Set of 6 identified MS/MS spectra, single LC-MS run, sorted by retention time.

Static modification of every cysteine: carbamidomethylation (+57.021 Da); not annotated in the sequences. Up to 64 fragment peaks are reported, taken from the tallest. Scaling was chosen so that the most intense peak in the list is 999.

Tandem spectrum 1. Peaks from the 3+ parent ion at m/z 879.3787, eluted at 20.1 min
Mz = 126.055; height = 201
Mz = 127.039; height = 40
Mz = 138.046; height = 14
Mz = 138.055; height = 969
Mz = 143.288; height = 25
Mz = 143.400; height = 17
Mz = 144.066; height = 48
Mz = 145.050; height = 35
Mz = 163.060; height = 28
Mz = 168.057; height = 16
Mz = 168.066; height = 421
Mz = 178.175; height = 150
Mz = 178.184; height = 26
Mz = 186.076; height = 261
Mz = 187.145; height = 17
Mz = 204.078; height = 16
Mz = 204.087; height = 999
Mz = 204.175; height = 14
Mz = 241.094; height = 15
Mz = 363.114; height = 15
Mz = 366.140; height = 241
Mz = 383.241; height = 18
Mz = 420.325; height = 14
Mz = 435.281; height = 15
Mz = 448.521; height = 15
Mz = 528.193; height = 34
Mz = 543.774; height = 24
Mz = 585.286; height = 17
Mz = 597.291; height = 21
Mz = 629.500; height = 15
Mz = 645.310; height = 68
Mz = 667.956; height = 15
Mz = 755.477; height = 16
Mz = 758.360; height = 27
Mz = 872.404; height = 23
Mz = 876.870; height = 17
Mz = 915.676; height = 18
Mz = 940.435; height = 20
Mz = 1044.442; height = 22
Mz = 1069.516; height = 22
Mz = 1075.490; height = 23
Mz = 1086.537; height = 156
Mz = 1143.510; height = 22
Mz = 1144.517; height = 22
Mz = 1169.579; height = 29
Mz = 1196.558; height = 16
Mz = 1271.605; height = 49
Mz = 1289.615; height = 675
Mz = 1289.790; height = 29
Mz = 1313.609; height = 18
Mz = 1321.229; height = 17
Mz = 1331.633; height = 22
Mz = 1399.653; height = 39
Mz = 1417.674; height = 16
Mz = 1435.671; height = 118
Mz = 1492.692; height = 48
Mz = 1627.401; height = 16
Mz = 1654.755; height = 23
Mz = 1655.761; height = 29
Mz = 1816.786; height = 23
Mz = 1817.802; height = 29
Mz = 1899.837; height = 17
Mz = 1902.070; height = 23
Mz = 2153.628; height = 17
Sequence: TLNCSGAHVK carrying about 1550 Da of N-glycan of unsettled composition [high, 90%]
Fragment ions:
383.241	y3+
758.360	y7+
872.404	y8+
940.435	b9+
187.145	a2+
138.055	oxonium HexNAc fragment
144.066	oxonium HexNAc fragment
168.066	oxonium HexNAc-2H2O
186.076	oxonium HexNAc-H2O
204.087	oxonium HexNAc
366.140	oxonium HexHexNAc
528.193	oxonium Hex2HexNAc
543.774	Y0++
645.310	Y1++
1086.537	Y0+
1289.615	Y1+
1435.671	Y1+Fuc+
1492.692	Y2+
1654.755	Y3+
1816.786	Y4+
1655.761	Y3+ isotope
1817.802	Y4+ isotope

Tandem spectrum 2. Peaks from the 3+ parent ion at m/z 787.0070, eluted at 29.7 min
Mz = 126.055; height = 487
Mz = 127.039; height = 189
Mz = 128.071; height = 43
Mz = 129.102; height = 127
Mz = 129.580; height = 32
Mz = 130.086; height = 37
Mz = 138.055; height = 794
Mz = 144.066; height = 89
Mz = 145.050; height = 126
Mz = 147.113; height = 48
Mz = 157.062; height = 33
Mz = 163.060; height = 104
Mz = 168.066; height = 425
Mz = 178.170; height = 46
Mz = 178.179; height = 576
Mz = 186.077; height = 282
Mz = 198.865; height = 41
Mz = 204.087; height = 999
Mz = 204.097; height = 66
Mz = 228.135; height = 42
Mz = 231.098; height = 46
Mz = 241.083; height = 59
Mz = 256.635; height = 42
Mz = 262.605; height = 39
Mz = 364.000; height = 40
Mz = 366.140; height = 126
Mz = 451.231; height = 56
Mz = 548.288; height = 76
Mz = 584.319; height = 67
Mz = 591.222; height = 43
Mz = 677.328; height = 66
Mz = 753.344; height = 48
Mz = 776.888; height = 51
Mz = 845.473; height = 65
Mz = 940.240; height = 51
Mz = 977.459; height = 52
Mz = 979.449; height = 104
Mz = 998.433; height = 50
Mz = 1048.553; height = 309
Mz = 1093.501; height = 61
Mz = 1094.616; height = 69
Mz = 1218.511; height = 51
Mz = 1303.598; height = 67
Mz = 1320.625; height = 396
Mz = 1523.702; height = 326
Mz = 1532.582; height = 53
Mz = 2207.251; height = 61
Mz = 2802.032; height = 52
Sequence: INNSTNEGMNVK with an N-glycan of about 1038 Da, composition not settled [high, 90%]
Fragment ions:
147.113	y1+
548.288	y5+
677.328	y6+
979.449	y9+
1093.501	y10+
228.135	b2+
129.102	y1-H2O+
130.086	y1-NH3+
138.055	oxonium HexNAc fragment
144.066	oxonium HexNAc fragment
168.066	oxonium HexNAc-2H2O
186.077	oxonium HexNAc-H2O
204.087	oxonium HexNAc
366.140	oxonium HexHexNAc
1320.625	Y0+
1523.702	Y1+

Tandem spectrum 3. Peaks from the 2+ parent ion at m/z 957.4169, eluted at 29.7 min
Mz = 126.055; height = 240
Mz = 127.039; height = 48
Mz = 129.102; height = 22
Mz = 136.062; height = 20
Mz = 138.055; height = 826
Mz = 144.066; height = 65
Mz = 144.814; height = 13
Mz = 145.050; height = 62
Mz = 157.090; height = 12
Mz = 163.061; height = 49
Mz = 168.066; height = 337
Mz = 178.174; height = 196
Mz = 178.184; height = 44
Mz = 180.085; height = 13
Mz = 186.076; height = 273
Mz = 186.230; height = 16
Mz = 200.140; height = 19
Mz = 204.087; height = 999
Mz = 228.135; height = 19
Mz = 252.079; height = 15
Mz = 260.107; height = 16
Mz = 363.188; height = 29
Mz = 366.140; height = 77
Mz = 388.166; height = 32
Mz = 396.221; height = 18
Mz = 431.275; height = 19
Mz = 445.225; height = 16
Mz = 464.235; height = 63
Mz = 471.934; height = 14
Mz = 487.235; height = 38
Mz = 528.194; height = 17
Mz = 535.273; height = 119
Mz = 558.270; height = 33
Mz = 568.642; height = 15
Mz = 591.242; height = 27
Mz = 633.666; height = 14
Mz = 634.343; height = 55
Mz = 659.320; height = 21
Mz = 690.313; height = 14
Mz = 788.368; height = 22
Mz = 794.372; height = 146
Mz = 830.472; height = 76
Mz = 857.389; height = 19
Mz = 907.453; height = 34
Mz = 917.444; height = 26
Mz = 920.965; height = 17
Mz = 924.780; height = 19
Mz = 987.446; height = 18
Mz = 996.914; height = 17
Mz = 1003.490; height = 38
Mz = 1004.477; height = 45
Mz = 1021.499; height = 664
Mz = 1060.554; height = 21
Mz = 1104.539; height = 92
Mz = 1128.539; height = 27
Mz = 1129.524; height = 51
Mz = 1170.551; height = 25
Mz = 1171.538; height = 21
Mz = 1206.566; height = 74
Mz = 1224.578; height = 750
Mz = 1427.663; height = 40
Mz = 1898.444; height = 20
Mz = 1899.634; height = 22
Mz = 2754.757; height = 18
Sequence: N[Glycan:HexNAc2Hex3]ICVATSEK [high, 90%]
Modified residues: an N-glycan of composition HexNAc2Hex3 on N1; Precursor error: +5.8 ppm; Explained intensity: 76%
Fragment ions:
363.188	y3+
464.235	y4+
535.273	y5+
634.343	y6+
794.372	y7+
907.453	y8+
228.135	b2+
388.166	b3+
487.235	b4+
558.270	b5+
659.320	b6+
129.102	y1-H2O+
445.225	y8-H2O++
857.389	b8-H2O+
200.140	a2+
138.055	oxonium HexNAc fragment
144.066	oxonium HexNAc fragment
168.066	oxonium HexNAc-2H2O
186.076	oxonium HexNAc-H2O
204.087	oxonium HexNAc
366.140	oxonium HexHexNAc
528.194	oxonium Hex2HexNAc
1021.499	Y0+
1224.578	Y1+
1427.663	Y2+
260.107	int(CV)

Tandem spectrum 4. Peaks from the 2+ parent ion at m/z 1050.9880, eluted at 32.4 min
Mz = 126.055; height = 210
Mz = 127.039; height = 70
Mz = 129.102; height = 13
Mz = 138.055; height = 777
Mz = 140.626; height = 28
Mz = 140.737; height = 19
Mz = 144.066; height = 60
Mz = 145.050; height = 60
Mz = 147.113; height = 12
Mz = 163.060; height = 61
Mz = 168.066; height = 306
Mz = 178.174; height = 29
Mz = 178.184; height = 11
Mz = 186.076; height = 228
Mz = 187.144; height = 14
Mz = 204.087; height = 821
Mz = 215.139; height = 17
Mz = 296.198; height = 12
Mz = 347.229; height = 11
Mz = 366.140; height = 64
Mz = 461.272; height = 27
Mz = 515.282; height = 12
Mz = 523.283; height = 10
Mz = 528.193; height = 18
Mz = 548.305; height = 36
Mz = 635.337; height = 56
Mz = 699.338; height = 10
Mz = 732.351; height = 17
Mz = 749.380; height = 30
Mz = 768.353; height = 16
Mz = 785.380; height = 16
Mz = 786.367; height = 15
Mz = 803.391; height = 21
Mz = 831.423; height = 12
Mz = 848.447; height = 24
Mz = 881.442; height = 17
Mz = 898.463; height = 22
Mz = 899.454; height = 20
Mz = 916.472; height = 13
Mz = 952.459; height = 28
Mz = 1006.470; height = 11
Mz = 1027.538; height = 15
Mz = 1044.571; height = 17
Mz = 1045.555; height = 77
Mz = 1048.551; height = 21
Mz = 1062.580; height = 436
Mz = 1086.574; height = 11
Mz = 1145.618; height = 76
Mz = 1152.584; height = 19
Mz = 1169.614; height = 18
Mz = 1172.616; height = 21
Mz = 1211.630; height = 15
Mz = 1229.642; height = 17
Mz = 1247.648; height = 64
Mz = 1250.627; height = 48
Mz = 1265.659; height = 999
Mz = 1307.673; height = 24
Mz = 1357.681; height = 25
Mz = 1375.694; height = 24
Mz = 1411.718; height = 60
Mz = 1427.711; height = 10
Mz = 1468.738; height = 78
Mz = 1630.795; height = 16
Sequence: LTVN[Glycan:HexNAc2Hex3Fuc1]SSNSIK [high, 90%]
Modified residues: an N-glycan of composition HexNAc2Hex3Fuc1 on N4; Precursor error: +7.0 ppm; Explained intensity: 80%
Fragment ions:
147.113	y1+
347.229	y3+
461.272	y4+
548.305	y5+
635.337	y6+
749.380	y7+
848.447	y8+
215.139	b2+
515.282	b5+
803.391	b8+
916.472	b9+
129.102	y1-H2O+
732.351	y7-NH3+
831.423	y8-NH3+
296.198	b3-H2O+
699.338	b7-NH3+
785.380	b8-H2O+
786.367	b8-NH3+
898.463	b9-H2O+
899.454	b9-NH3+
187.144	a2+
138.055	oxonium HexNAc fragment
144.066	oxonium HexNAc fragment
168.066	oxonium HexNAc-2H2O
186.076	oxonium HexNAc-H2O
204.087	oxonium HexNAc
366.140	oxonium HexHexNAc
528.193	oxonium Hex2HexNAc
1062.580	Y0+
1265.659	Y1+
1411.718	Y1+Fuc+
1468.738	Y2+
1630.795	Y3+

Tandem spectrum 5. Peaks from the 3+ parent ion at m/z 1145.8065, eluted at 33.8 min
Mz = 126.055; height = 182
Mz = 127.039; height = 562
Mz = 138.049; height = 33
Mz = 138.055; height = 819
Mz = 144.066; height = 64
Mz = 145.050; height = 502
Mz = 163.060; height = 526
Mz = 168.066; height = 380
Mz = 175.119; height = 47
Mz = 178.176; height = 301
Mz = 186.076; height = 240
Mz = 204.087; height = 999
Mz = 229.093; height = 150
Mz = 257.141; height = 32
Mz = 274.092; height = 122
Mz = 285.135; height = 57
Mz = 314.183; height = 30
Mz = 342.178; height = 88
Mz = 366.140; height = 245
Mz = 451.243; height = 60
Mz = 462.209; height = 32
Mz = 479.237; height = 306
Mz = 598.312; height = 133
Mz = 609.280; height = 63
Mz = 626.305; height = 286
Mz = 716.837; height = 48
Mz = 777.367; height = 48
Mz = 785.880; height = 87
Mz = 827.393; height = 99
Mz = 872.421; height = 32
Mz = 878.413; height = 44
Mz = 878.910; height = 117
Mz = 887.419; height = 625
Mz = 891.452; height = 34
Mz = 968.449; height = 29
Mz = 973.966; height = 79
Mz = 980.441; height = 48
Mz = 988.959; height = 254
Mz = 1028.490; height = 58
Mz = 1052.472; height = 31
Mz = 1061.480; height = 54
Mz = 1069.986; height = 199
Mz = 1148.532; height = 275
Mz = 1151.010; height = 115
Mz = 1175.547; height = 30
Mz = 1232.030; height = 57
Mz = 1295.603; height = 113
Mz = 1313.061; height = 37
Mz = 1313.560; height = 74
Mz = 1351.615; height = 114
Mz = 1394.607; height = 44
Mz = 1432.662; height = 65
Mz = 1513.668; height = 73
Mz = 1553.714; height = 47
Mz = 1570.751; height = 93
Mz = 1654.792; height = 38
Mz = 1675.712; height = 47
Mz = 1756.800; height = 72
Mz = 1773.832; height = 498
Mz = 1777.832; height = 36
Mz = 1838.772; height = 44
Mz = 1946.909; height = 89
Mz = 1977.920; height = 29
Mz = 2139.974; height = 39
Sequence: NNIHFPGHNYTTR with an N-glycan of about 1865 Da, composition not settled [high, 90%]
Fragment ions:
175.119	y1+
229.093	b2+
342.178	b3+
479.237	b4+
626.305	b5+
1295.603	b11+
462.209	b4-NH3+
609.280	b5-NH3+
314.183	a3+
451.243	a4+
598.312	a5+
138.055	oxonium HexNAc fragment
144.066	oxonium HexNAc fragment
168.066	oxonium HexNAc-2H2O
186.076	oxonium HexNAc-H2O
204.087	oxonium HexNAc
366.140	oxonium HexHexNAc
785.880	Y0++
887.419	Y1++
988.959	Y2++
1069.986	Y3++
1151.010	Y4++
1232.030	Y5++
1570.751	Y0+
1773.832	Y1+
257.141	int(HF-CO)
285.135	int(HF)

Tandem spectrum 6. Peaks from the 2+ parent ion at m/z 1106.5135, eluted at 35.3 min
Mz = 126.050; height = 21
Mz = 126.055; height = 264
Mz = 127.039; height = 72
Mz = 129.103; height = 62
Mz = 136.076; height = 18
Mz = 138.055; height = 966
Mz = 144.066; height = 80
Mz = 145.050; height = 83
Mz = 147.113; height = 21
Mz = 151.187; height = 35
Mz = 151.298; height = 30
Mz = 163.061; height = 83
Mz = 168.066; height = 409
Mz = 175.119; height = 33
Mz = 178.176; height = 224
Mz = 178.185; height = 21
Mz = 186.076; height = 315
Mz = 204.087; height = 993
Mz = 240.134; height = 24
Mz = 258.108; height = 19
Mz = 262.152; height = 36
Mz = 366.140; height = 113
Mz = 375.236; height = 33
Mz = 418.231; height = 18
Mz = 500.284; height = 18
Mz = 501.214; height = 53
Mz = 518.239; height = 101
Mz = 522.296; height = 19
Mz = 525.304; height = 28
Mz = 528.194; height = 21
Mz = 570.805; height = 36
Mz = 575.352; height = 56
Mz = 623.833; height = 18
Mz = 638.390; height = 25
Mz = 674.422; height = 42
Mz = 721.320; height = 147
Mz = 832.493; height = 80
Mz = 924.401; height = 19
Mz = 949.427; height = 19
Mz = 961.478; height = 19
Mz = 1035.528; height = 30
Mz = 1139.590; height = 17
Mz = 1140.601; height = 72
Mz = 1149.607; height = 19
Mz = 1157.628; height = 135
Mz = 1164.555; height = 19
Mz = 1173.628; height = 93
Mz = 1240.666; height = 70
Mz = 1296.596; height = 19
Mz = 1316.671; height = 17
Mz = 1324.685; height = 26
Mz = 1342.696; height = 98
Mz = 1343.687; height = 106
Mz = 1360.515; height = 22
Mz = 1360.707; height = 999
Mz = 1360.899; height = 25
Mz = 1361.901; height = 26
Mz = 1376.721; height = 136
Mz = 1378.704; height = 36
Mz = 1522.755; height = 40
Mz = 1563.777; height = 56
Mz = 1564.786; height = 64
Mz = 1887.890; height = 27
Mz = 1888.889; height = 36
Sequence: NPNGTVTVISR plus an N-glycan near 1054 Da; its composition is open [high, 90%]
Fragment ions:
175.119	y1+
262.152	y2+
375.236	y3+
575.352	y5+
674.422	y6+
832.493	y8+
522.296	y10++
138.055	oxonium HexNAc fragment
144.066	oxonium HexNAc fragment
168.066	oxonium HexNAc-2H2O
186.076	oxonium HexNAc-H2O
204.087	oxonium HexNAc
366.140	oxonium HexHexNAc
528.194	oxonium Hex2HexNAc
1157.628	Y0+
1360.707	Y1+
1563.777	Y2+
1887.890	Y4+
1564.786	Y2+ isotope
1888.889	Y4+ isotope

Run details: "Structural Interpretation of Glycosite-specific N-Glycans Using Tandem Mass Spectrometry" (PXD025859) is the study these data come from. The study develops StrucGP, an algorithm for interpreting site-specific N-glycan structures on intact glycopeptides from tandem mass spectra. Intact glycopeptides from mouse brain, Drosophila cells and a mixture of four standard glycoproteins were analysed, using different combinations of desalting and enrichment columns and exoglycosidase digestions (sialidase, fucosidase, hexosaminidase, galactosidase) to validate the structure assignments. Sample details: organism: Mus musculus; material: brain; treatment: hexosaminidase. The protease used was trypsin. Instrument = Orbitrap Fusion Lumos; fragmentation = HCD.